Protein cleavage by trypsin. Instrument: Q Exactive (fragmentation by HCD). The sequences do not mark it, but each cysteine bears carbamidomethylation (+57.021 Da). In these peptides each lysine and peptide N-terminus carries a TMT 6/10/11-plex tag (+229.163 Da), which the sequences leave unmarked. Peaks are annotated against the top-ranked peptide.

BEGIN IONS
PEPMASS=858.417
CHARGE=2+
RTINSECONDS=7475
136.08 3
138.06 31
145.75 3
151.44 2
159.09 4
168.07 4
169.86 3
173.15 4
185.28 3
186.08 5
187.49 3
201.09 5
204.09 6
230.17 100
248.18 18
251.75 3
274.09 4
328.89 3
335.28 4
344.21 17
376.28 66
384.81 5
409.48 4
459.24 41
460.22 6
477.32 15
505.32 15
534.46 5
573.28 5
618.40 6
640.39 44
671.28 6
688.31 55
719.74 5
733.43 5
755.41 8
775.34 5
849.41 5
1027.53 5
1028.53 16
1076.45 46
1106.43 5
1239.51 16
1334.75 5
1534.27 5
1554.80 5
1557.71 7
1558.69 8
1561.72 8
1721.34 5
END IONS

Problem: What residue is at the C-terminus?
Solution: Lysine, written K.

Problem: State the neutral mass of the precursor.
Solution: 1714.819 Da; that is (m/z − 1.00728) times 2.

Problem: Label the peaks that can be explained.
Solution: 230.17 cleaved tag | 376.28 y1 | 688.31 b4 | 1076.45 b7 | 640.39 y3 | 459.24 b2 | 344.21 b1 | 1028.53 y6 | 1239.51 b8 | 477.32 y2 | 755.41 y4 | 671.28 b4-NH3 | 849.41 precursor-H2O^2 | 775.34 b5 | 573.28 b3 | 159.09 imm. W | 136.08 imm. Y

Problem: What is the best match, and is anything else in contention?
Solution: NDNDSWDYTK
Estimated probability: 99%
Could also be: -

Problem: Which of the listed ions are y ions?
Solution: y1, y2, y3, y4 and y6.